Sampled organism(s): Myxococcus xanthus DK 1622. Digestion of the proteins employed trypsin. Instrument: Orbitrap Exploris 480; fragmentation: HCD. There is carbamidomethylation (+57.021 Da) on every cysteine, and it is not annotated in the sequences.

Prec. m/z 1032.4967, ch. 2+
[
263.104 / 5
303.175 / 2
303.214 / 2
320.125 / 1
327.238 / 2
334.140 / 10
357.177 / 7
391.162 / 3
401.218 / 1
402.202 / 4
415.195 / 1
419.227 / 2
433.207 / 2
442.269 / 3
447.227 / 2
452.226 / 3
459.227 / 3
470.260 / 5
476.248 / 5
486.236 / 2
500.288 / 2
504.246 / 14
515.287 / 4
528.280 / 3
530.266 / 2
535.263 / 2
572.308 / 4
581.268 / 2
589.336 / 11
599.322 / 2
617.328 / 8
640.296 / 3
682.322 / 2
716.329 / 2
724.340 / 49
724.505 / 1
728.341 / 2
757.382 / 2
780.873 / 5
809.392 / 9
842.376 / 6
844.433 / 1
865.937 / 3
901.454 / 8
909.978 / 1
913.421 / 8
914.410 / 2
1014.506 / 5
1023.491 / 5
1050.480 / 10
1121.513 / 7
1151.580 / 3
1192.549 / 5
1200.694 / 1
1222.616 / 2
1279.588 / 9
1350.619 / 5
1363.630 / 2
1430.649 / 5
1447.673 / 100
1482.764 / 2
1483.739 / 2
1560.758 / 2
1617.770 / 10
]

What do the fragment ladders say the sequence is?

Since the precursor at m/z 1032.4967 has charge 2+, its neutral mass is 2062.979 Da.

The y ladder begins at 19.018 (water plus a proton) and is read from the C-terminus:
y(n) 452.226: +433.208 = a gap of unknown composition
y(n) 581.268: +129.042 = E
y(n) 728.341: +147.073 = F
y(n) 842.376: +114.035 = N
y(n) 913.421: +71.045 = A
y(n) 1050.480: +137.059 = H
y(n) 1121.513: +71.033 = A
y(n) 1192.549: +71.036 = A
y(n) 1279.588: +87.039 = S
y(n) 1350.619: +71.031 = A
y(n) 1447.673: +97.054 = P
y(n) 1560.758: +113.085 = L/I
y(n) 1617.770: +57.012 = G
How far from the last y ion to MH+? 446.22 = a gap of unknown composition

The b ions, taken from the N-terminus, build up from a proton (1.007):
b2 263.104: +262.097 = perhaps D + F, or M + M (order unknown)
b3 334.140: +71.036 = A
b4 447.227: +113.087 = L/I
b5 504.246: +57.019 = G
b6 617.328: +113.082 = L/I
b(n) 1151.580: +534.252 = a gap of unknown composition
b(n) 1222.616: +71.036 = A
b(n) 1483.739: +261.123 = perhaps F + N (order unknown)

From these steps alone: [262.097]ALGLPASAAHANFE[433.208]. Read L as L or I.

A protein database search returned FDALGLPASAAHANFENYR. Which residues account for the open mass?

262.097: FD, 262.095 by calculation
433.208: NYR, 433.207 by calculation
Peptide mass: 2062.986 Da (calculated).

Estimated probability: 99%
Peak identities: 452.226 = y3, 581.268 = y4, 728.341 = y5, 842.376 = y6, 913.421 = y7, 1050.480 = y8, 1121.513 = y9, 1192.549 = y10, 1279.588 = y11, 640.296 = y11²⁺, 1350.619 = y12, 1447.673 = y13, 724.340 = y13²⁺, 1560.758 = y14, 780.873 = y14²⁺, 1617.770 = y15, 809.392 = y15²⁺, 865.937 = y16²⁺, 901.454 = y17²⁺, 263.104 = b2, 334.140 = b3, 447.227 = b4, 504.246 = b5, 617.328 = b6, 1151.580 = b12, 1222.616 = b13, 1483.739 = b15, 1430.649 = y13-NH3, 486.236 = b5-H2O, 599.322 = b6-H2O, 419.227 = a4, 476.248 = a5, 589.336 = a6, 1023.491 = p-H2O²⁺, 357.177 = int. DALG, 391.162 = int. NFE, 535.263 = int. PASAAH